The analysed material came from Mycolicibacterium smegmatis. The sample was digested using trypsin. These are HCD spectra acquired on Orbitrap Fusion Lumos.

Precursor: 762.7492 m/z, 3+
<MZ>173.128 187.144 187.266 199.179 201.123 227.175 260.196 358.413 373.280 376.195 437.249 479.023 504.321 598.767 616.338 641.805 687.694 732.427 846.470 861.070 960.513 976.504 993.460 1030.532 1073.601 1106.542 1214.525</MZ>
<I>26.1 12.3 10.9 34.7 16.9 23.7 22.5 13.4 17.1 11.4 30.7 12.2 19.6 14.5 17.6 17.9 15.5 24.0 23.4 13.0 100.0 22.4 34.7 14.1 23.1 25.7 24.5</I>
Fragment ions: 616.34 y5 | 993.46 y8 | 1106.54 y9 | 1030.53 y18(2+) | 227.18 b2 | 199.18 a2
Sequence: LLTPEKDGKVVLDFDDVVQR - 60%; else anything else - 40%